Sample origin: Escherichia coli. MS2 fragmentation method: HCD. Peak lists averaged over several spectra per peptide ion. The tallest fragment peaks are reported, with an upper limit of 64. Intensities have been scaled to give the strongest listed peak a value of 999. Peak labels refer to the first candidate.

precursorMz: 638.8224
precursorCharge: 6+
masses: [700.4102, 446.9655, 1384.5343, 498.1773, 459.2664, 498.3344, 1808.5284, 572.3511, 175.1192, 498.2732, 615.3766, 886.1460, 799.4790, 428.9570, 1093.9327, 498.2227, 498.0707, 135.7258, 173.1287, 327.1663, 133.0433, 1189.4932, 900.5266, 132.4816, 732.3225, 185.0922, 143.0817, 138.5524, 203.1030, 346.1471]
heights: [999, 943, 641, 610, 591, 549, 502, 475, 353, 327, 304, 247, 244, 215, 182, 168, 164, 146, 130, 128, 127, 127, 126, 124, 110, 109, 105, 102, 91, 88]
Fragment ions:
133.0433 imm C(cam)
143.0817 b2
175.1192 y1
327.1663 b4-H2O
459.2664 y4
572.3511 y5
700.4102 y6
799.4790 y7
900.5266 y8
Proposed sequence: AATTVN(deam)GGTVHFKGEVVNAAC(cam)AVDAGSVDQTVQLGQVR [0.50]; or AATTVNGGTVHFKGEVVN(deam)AAC(cam)AVDAGSVDQTVQLGQVR [0.10]
The peaks do not settle the modification site.